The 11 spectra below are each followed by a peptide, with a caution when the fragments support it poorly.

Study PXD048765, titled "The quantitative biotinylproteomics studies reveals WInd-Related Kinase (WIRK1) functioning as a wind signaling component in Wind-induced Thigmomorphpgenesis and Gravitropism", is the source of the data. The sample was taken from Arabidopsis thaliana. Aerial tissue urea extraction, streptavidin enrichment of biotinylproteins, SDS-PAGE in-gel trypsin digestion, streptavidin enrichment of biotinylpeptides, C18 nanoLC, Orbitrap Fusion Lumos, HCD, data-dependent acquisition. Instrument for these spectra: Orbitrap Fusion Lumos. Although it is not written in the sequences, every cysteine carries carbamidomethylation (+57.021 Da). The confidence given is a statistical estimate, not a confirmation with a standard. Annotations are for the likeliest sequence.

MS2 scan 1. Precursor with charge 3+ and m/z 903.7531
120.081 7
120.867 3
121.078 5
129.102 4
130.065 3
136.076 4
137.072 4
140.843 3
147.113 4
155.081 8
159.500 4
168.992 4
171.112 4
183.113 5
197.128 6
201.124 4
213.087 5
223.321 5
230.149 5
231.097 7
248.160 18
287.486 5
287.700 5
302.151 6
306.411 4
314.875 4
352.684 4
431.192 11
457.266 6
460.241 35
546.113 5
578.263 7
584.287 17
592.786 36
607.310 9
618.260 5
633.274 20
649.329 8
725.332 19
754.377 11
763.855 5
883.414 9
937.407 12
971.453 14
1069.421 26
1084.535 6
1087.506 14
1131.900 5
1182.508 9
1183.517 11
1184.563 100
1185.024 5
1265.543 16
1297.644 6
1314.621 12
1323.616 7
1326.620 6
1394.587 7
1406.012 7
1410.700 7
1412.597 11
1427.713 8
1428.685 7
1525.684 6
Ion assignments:
147.113,y1 +K
248.160,y2 +T
460.241,y4 +PD
607.310,y5 +F
754.377,y6 +F
883.414,y7 +E
1087.506,y9 +GF
1184.563,y10 +P
592.786,y10^2
1297.644,y11 +L
649.329,y11^2
971.453,y17^2
1069.421,b10
1182.508,b11 +I
1412.597,b13 +TE
1525.684,b14 +L
129.102,y1-H2O
230.149,y2-H2O
1084.535,b11-H3PO4
1265.543,b12-H2O
1314.621,b13-H3PO4
1394.587,b13-H2O
1427.713,b14-H3PO4
155.081,int PG
171.112,int IG
213.087,int PD
231.097,int TE
302.151,int PGF
431.192,int PGFE
457.266,int ITEL
578.263,int PGFEF
725.332,int PGFEFF
120.081,imm F
136.076,imm Y
1183.517,b11+i
Candidates, best first:
* YPIGVAS[Phospho]EGDITELPGFEFFPDTK	0.95
Bond coverage: 12 of 23

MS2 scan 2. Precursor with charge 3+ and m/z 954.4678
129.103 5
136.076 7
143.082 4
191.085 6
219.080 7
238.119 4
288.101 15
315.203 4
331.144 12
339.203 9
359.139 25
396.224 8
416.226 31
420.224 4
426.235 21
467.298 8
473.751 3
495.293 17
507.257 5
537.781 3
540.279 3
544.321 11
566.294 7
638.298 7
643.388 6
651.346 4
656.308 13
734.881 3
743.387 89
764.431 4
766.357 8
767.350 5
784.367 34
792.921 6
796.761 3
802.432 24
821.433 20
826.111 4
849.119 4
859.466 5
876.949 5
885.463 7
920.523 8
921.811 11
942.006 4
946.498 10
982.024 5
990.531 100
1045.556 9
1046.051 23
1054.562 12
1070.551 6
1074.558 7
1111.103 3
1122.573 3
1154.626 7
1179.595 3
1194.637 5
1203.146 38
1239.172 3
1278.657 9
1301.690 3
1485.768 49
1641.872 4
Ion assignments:
416.226,y4
544.321,y5 +K
643.388,y6 +V
859.466,y8 +SE
946.498,y9 +S
473.751,y9^2
1074.558,y10 +Q
537.781,y10^2
1301.690,y13 +GGL
651.346,y13^2
1485.768,y15 +PS
743.387,y15^2
792.921,y16^2 +V
1641.872,y17 +G
821.433,y17^2
885.463,y18^2 +Q
942.006,y19^2 +L
990.531,y20^2 +P
1054.562,y21^2 +Q
1111.103,y22^2 +L
1154.626,y23^2 +S
1203.146,y24^2 +P
826.111,y25^3 +A
219.080,b2 +SM
734.881,y15-NH3^2
876.949,y18-NH3^2
982.024,y20-NH3^2
1045.556,y21-H2O^2
1046.051,y21-NH3^2
1194.637,y24-NH3^2
288.101,b3-H3PO4
359.139,b4-H3PO4
656.308,b7-H3PO4
784.367,b8-H3PO4
1122.573,b11-H3PO4
1179.595,b12-H3PO4
1278.657,b13-H3PO4
191.085,a2
921.811,p-H3PO4^3
339.203,int LQP
396.224,int PLQG
426.235,int PSLQ
495.293,int PLQGV
540.279,int PSGGLQ
Candidates, best first:
* SMS[Phospho]APSLQPLQGVPSGGLQSSEVKPSGR	0.85
* S[Phospho]MSAPSLQPLQGVPSGGLQSSEVKPSGR	0.15
The peaks do not settle the modification site.
Bond coverage: 19 of 27

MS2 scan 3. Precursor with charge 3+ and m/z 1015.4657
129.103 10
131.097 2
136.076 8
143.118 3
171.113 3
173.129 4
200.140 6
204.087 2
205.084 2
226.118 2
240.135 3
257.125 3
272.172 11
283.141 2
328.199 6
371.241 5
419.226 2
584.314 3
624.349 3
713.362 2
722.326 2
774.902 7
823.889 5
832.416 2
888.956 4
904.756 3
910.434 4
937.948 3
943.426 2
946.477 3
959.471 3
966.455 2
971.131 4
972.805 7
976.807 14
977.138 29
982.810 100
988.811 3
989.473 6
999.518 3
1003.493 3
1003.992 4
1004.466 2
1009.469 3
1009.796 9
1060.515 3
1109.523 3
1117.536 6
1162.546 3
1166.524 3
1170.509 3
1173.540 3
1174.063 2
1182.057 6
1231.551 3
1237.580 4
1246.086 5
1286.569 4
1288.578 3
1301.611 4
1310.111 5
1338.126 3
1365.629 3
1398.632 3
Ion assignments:
272.172,y2 +PR
371.241,y3 +V
722.326,y6 +PSS[Phospho]
823.889,y14^2
937.948,y16^2 +LD
1166.524,y20^2
200.140,b2 +AK
328.199,b3 +Q
584.314,b5 +QQ
713.362,b6 +E
1170.509,b10
1398.632,b12 +LD
624.349,y6-H3PO4
774.902,y14-H3PO4^2
832.416,y15-H3PO4^2
888.956,y16-H3PO4^2
946.477,y17-H3PO4^2
1003.493,y18-H3PO4^2
1060.515,y19-H3PO4^2
1117.536,y20-H3PO4^2
1182.057,y21-H3PO4^2
1246.086,y22-H3PO4^2
1286.569,y22-NH3^2
1310.111,y23-H3PO4^2
1338.126,b24-H3PO4^2
982.810,p-H3PO4^3
1009.469,p-H2O^3
1009.796,p-NH3^3
257.125,int QQ
1003.992,y18-H3PO4^2+i
Candidates, best first:
* AKQQQENNNDLDSFFNSVSRPSS[Phospho]VPR	0.60
* AKQQQENNNDLDSFFNSVSRPS[Phospho]SVPR	0.35
The peaks do not settle the modification site.

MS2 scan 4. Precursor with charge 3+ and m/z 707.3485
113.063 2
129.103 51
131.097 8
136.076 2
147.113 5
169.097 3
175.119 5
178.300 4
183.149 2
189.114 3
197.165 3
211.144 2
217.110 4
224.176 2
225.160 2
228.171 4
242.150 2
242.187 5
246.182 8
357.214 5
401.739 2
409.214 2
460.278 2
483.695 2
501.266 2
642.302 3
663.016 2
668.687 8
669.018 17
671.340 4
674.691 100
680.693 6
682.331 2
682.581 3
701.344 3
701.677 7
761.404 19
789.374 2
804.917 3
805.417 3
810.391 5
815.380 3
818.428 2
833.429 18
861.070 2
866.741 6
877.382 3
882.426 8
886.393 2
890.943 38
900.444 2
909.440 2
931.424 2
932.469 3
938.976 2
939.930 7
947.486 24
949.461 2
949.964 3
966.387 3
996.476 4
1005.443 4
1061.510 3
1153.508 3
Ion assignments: nothing assigned
Candidates, best first: no reliable match

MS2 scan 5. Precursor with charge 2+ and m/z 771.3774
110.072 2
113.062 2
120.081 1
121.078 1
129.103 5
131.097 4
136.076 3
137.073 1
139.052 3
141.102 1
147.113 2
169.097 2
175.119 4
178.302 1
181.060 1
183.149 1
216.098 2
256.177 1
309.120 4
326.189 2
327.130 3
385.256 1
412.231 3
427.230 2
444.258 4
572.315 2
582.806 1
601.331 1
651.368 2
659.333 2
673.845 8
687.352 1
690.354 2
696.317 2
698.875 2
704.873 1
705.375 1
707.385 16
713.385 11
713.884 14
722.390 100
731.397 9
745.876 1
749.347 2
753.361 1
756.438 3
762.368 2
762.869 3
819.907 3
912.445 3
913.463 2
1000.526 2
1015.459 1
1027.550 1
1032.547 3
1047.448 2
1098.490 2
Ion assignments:
175.119,y1 +R
444.258,y4 +PAT
572.315,y5 +Q
756.438,y7 +AL
1032.547,y9 +FE
256.177,b2 +RV
1098.490,b9
427.230,y4-NH3
412.231,b4-H3PO4
1000.526,b9-H3PO4
722.390,p-H3PO4^2
762.368,p-H2O^2
762.869,p-NH3^2
141.102,int PA-CO
169.097,int PA
120.081,imm F
Candidates, best first:
* RVSS[Phospho]FEALQPATR	0.70
* RVS[Phospho]SFEALQPATR	0.30
The peaks do not settle the modification site.

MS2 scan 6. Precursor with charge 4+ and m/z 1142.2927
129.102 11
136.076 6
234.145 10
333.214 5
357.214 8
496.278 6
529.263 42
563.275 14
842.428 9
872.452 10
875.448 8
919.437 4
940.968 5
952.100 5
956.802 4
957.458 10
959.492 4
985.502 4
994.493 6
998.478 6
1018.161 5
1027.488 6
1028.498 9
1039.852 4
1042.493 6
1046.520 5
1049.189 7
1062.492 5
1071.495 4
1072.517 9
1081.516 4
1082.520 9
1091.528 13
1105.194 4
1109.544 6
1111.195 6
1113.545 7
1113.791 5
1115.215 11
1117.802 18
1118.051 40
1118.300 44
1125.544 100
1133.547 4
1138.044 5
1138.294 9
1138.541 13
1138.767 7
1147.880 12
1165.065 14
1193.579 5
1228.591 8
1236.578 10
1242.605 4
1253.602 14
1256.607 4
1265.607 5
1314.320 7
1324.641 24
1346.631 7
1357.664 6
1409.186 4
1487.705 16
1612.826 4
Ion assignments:
234.145,y2 +SK
333.214,y3 +V
496.278,y4 +Y
842.428,y8
957.458,y9 +D
1028.498,y10 +A
1125.544,y11 +P
563.275,y11^2
1253.602,y12 +Q
1324.641,y13 +A
1487.705,y14 +Y
1346.631,y38^3
357.214,b3 +KID
529.263,b5 +GD
872.452,b8 +PFV
959.492,b9 +S
1046.520,b10 +S
1357.664,b13 +PVD
1612.826,b16 +LAA
875.448,b17^2 +H
940.968,b18^2 +M
998.478,b19^2 +D
1091.528,b21^2 +SV
1165.065,b22^2 +F
1193.579,b23^2 +G
1081.516,b30^3
1105.194,b31^3 +A
1147.880,b32^3 +Q
129.102,y1-H2O
1236.578,y12-NH3
1082.520,b21-H2O^2
1256.607,b25-H3PO4^2
1117.802,p-H3PO4^4
1138.044,p-NH3^4
136.076,imm Y
1118.051,p-H3PO4^4+i
1118.300,p-H3PO4^4+2i
1138.294,p-NH3^4+i
1138.541,p-NH3^4+2i
Candidates, best first:
* KIDGDPFVSSPVDLAAHMDSVFGS[Phospho]GKDLLYAQPADSSTAYVSK	0.95
Bond coverage: 23 of 42

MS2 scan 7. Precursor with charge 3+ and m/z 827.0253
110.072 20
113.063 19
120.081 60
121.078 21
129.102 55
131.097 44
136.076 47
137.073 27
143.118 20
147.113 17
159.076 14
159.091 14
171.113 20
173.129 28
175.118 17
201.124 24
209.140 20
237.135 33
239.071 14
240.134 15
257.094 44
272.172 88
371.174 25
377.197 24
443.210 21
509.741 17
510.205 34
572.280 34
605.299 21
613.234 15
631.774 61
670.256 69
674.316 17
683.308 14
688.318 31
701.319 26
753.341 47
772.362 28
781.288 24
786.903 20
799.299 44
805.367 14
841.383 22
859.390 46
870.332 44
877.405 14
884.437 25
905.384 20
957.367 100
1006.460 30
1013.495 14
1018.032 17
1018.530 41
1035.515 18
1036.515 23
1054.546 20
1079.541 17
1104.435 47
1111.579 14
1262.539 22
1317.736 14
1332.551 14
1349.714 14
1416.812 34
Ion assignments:
175.118,y1 +R
272.172,y2 +P
613.234,y5 +SSS[Phospho]
670.256,y6 +G
799.299,y7 +E
870.332,y8 +A
957.367,y9 +S
1104.435,y10 +F
1332.551,y12 +DL
510.205,b4
905.384,b8
509.741,b9^2 +L
1262.539,b11 +ED
631.774,b11^2
688.318,b12^2 +L
805.367,b14^2 +FS
572.280,y6-H3PO4
701.319,y7-H3PO4
781.288,y7-H2O
772.362,y8-H3PO4
859.390,y9-H3PO4
1006.460,y10-H3PO4
841.383,b8-CH4SO
753.341,b13-NH3^2
159.076,int SA
120.081,imm F
Candidates, best first:
* M[Oxidation]KSM[Oxidation]PPSNLEDLFSAEGSSS[Phospho]PR	0.80
* M[Oxidation]KSM[Oxidation]PPSNLEDLFSAEGSS[Phospho]SPR	0.10
* M[Oxidation]KSM[Oxidation]PPSNLEDLFSAEGS[Phospho]SSPR	0.05
The peaks do not settle the modification site.

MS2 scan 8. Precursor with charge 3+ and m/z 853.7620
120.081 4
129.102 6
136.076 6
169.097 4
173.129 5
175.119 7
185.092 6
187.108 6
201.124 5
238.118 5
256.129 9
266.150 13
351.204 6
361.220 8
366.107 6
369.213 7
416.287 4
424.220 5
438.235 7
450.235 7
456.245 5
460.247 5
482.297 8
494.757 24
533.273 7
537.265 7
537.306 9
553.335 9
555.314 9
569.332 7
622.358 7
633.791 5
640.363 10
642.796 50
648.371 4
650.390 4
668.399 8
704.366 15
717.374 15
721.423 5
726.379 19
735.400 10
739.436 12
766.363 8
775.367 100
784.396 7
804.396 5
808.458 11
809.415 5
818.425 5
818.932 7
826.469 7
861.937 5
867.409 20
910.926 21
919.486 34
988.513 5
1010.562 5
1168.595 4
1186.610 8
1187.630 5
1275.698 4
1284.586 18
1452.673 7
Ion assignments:
175.119,y1 +R
361.220,y3 +SV
648.371,y6 +SSI
735.400,y7 +S
919.486,y9 +PS
460.247,y9^2
1284.586,y12 +PTS[Phospho]
642.796,y12^2
1452.673,y14 +PA
775.367,y15^2 +P
867.409,y17^2 +PS
910.926,y18^2 +S
187.108,b2 +VS
555.314,b6
668.399,b7 +L
739.436,b8 +A
826.469,b9 +S
1010.562,b11 +PS
1275.698,b14 +PPA
988.513,y10-H3PO4
494.757,y10-H3PO4^2
633.791,y12-H2O^2
726.379,y15-H3PO4^2
766.363,y15-H2O^2
818.425,y17-H3PO4^2
861.937,y18-H3PO4^2
169.097,b2-H2O
266.150,b3-H2O
424.220,b5-H2O
537.306,b6-H2O
650.390,b7-H2O
721.423,b8-H2O
808.458,b9-H2O
173.129,int SI-CO
185.092,int SP
201.124,int SI
238.118,int SPA-H2O
256.129,int SPA
366.107,int PTS[Phospho]
369.213,int PASI
450.235,int PSPPA
482.297,int PASIL
553.335,int PASILA
818.932,y17-H3PO4^2+i
Candidates, best first:
* VSPASILASPSPPAPTS[Phospho]PSSSSISVR	0.98
Bond coverage: 13 of 25

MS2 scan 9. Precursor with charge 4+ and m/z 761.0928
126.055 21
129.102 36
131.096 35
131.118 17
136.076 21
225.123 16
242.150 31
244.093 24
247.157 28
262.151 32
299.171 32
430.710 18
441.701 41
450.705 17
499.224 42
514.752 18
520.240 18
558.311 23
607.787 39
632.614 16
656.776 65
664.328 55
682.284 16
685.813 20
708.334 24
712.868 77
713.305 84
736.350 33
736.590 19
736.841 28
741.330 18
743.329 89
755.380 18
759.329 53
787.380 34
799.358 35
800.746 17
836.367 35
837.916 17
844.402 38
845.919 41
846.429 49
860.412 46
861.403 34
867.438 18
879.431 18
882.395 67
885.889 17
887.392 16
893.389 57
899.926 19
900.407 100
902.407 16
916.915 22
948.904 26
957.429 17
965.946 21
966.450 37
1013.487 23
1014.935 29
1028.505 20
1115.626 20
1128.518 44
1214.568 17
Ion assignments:
262.151,y2 +SR
520.240,y4 +EE
860.412,y7 +PKD
430.710,y7^2
656.776,y11^2
836.367,y14^2 +M[Oxidation]VL
893.389,y15^2 +N
1014.935,y17^2 +DQ
799.358,b8
900.407,b9 +T
450.705,b9^2
1013.487,b10 +L
1128.518,b11 +D
685.813,b13^2 +QN
759.329,b14^2 +M[Oxidation]
1028.505,y9-H3PO4
514.752,y9-H3PO4^2
1214.568,y11-H3PO4
607.787,y11-H3PO4^2
664.328,y12-H3PO4^2
787.380,y14-H3PO4^2
844.402,y15-H3PO4^2
861.403,y15-CH4SO^2
948.904,y16-NH3^2
965.946,y17-H3PO4^2
882.395,b9-H2O
441.701,b9-H2O^2
736.590,p-H3PO4^4
244.093,int DQ
736.841,p-H3PO4^4+i
966.450,y17-H3PO4^2+i
Candidates, best first:
* ISHSTGSETLDQNM[Oxidation]VLGEVS[Phospho]PKDEESR	0.99
Bond coverage: 11 of 26

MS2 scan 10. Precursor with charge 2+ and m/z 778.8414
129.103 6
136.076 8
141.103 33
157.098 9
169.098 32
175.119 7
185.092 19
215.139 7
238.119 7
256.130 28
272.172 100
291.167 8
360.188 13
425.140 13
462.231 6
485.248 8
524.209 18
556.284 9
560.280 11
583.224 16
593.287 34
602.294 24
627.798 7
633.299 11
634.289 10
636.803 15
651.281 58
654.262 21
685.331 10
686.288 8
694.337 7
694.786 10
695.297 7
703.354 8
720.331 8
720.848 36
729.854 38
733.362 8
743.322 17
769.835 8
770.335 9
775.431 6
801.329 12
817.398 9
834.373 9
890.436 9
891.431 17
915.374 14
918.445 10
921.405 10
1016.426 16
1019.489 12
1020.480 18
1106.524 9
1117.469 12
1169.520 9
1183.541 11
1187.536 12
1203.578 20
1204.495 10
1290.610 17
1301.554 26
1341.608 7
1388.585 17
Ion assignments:
175.119,y1 +R
272.172,y2 +P
583.224,y5 +GSS[Phospho]
654.262,y6 +A
801.329,y7 +F
915.374,y8 +N
1016.426,y9 +T
1117.469,y10 +T
1204.495,y11 +S
1301.554,y12 +P
651.281,y12^2
1388.585,y13 +S
743.322,y14^2 +P
169.098,b2 +AP
256.130,b3 +S
485.248,y5-H3PO4
556.284,y6-H3PO4
703.354,y7-H3PO4
817.398,y8-H3PO4
918.445,y9-H3PO4
1019.489,y10-H3PO4
1106.524,y11-H3PO4
1203.578,y12-H3PO4
602.294,y12-H3PO4^2
1290.610,y13-H3PO4
686.288,y13-NH3^2
694.337,y14-H3PO4^2
238.119,b3-H2O
1187.536,b13-H3PO4
141.103,a2
729.854,p-H3PO4^2
769.835,p-H2O^2
770.335,p-NH3^2
157.098,int PS-CO
185.092,int PS
Candidates, best first:
* APSPSTTNFAGSS[Phospho]PR	0.95
Bond coverage: 12 of 14

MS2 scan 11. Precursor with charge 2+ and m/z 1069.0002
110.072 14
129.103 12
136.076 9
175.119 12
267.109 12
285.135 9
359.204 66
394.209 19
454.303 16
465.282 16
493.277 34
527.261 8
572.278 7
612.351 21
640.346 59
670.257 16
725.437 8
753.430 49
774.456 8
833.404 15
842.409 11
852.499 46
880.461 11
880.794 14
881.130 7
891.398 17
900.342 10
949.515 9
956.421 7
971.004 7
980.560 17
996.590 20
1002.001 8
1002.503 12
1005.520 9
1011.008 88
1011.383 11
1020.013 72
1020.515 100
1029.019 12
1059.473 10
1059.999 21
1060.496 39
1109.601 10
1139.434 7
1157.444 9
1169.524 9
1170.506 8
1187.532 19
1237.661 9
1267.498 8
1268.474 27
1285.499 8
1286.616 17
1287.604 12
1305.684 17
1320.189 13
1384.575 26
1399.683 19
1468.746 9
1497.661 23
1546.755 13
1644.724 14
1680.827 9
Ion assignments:
175.119,y1 +R
359.204,y3 +PS
670.257,y6 +GSS[Phospho]
900.342,y8 +TE
1157.444,y10 +EQ
1285.499,y11 +Q
1384.575,y12 +V
1497.661,y13 +L
1644.724,y14 +F
891.398,y15^2 +H
493.277,b4
640.346,b5 +F
753.430,b6 +L
852.499,b7 +V
980.560,b8 +Q
1109.601,b9 +E
1237.661,b10 +Q
572.278,y6-H3PO4
1011.383,y9-NH3
1059.473,y10-H3PO4
1139.434,y10-H2O
1187.532,y11-H3PO4
1267.498,y11-H2O
1268.474,y11-NH3
1399.683,y13-H3PO4
1546.755,y14-H3PO4
842.409,y15-H3PO4^2
1680.827,b15-H3PO4
465.282,a4
612.351,a5
725.437,a6
1020.013,p-H3PO4^2
1059.999,p-H2O^2
1060.496,p-NH3^2
267.109,int EH
285.135,int HF
527.261,int LEHF
110.072,imm H
1020.515,p-H3PO4^2+i
Candidates, best first:
* LLEHFLVQEQTEGSS[Phospho]PSR	0.95
Bond coverage: 11 of 17